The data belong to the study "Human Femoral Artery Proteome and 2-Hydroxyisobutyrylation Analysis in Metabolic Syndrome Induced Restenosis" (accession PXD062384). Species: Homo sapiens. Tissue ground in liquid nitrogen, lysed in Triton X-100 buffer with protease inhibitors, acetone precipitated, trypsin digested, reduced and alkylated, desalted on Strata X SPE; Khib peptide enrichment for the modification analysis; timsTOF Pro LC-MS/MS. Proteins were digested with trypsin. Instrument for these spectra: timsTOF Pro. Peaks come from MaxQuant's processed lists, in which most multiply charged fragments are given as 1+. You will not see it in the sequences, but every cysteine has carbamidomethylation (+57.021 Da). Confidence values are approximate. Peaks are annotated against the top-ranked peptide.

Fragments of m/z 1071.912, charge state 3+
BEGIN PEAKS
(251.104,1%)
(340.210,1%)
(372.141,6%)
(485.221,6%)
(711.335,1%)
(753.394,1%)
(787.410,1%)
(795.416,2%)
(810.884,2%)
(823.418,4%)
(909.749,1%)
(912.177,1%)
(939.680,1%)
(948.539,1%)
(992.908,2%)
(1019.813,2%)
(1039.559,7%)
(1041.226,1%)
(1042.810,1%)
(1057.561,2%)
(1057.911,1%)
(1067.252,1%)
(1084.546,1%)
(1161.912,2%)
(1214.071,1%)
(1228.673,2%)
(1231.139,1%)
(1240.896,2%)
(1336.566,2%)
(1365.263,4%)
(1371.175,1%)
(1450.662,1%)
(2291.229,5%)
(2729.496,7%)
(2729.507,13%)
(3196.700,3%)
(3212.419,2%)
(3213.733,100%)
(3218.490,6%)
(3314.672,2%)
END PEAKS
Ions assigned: 1228.673 y11 | 1039.559 y19++ | 2729.496 y25 | 1365.263 y25++ | 372.141 b3 | 485.221 b4 | 823.418 b7
Top hit: (+26)-TDELPQLVTLPHPNLHGPEILDVPSTVQK
Estimated probability: 0.35
Precursor neutral mass: 3212.714 Da